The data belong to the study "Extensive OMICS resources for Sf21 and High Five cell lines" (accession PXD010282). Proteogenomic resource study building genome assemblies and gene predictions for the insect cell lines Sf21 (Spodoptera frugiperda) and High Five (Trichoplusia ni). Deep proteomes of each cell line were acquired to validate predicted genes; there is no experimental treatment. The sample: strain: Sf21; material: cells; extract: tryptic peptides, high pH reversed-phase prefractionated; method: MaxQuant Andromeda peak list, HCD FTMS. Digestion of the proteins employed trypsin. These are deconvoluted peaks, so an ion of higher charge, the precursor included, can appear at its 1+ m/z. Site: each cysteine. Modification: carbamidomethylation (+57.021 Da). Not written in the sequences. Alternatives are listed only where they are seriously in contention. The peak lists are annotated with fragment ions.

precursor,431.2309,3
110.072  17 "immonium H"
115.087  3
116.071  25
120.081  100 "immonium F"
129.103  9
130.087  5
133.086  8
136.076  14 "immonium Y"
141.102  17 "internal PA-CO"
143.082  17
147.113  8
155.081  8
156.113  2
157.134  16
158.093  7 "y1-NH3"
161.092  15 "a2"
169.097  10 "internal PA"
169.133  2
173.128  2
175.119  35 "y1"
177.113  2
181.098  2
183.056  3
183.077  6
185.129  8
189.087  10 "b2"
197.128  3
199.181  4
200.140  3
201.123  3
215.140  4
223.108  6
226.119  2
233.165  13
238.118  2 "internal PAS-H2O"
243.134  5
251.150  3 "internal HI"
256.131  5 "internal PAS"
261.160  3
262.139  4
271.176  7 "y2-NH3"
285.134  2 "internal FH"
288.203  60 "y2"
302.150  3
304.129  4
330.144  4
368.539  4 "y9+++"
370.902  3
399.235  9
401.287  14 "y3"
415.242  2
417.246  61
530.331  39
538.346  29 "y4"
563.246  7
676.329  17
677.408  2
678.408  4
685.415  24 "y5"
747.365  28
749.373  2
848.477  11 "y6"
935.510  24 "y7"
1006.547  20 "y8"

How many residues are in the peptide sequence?
The peptide has 11 residues.

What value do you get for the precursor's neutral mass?
It comes to 1290.671 Da, via (m/z − 1.00728) × 3.

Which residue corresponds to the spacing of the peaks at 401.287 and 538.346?
Delta = 137.059; match: histidine (H) (residue mass 137.059).

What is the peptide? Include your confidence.
* STPASYFHILR - 99%